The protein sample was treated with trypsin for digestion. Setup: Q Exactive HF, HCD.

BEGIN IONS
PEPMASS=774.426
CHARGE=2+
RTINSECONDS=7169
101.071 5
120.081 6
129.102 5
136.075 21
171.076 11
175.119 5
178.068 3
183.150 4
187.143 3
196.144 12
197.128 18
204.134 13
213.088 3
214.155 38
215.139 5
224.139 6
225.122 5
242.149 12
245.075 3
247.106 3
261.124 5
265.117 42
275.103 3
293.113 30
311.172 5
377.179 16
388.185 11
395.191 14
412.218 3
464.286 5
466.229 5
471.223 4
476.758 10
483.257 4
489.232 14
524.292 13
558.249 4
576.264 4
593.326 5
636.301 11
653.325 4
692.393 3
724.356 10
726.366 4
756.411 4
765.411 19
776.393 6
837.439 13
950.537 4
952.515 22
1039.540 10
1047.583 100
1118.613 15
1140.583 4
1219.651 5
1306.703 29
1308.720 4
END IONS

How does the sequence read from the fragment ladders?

The precursor has m/z 774.426 and charge 2+, which gives a neutral mass of 1546.837 Da.

y ions in order from the C-terminus, measured from water plus a proton (19.018):
y1 175.119: +156.101 = R
y? 524.292: +349.173 = a gap that this step does not resolve
y? 653.325: +129.033 = E
y? 724.356: +71.031 = A
y? 837.439: +113.083 = L/I
y? 950.537: +113.098 = L/I
y? 1047.583: +97.046 = P
y? 1118.613: +71.030 = A
y? 1219.651: +101.038 = T
y? 1306.703: +87.052 = S
From the last y ion up to MH+: 241.14 = maybe L/I + Q; order not shown

Partial sequence: [241.14 Da]STAPLLAE[349.173 Da]R. Any L could be I.

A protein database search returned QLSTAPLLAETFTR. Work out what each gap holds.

The gap of 241.14 is QL, calculated 241.143.
The gap of 349.173 is TFT, calculated 349.164.
Total: 1546.836 Da calculated, 1546.837 Da from the precursor.

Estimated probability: 99%
Peaks accounted for: a1 101.071, imm F 120.081, y1 175.119, a2 214.155, b2-H2O 224.139, b2-NH3 225.122, b2 242.149, b3-H2O 311.172, b4-H2O 412.218, b5-H2O 483.257, y4 524.292, y5-NH3 636.301, y5 653.325, y6 724.356, prec-H2O 2+ 765.411, y7 837.439, y8 950.537, y9 1047.583, y10 1118.613, y11 1219.651, y12 1306.703